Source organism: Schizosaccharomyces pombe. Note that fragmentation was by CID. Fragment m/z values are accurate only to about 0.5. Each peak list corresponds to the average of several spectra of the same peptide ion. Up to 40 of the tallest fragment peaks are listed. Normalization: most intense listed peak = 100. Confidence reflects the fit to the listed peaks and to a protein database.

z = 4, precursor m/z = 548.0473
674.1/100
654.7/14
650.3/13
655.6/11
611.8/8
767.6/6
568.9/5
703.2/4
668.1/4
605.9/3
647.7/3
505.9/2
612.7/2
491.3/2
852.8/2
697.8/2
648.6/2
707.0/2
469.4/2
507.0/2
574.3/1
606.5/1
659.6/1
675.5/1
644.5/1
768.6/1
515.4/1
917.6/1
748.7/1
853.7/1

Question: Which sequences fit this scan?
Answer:
#1 AVADEGLESGIHPDRLRLLQ (confidence 0.99)

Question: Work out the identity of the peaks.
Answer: 505.9 [y8²⁺], 568.9 [y15³⁺], 611.8 [y16³⁺], 650.3 [y17³⁺ or y11-H2O²⁺], 674.1 [y18³⁺], 703.2 [y12²⁺], 767.6 [y13²⁺]

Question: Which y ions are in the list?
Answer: y8, y12, y13, y15, y16 and y18.

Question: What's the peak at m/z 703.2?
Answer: m/z 703.2: y12²⁺, the last 12 residues (SGIHPDRLRLLQ), charge 2+.

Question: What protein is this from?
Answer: Uncharacterized RNA-binding protein C365.04c (SPBC365.04c, Q9Y7Y3), residues 214 to 233.

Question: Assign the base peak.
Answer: m/z: 674.1 | Ion: y18³⁺ | Description: the last 18 residues (ADEGLESGIHPDRLRLLQ), charge 3+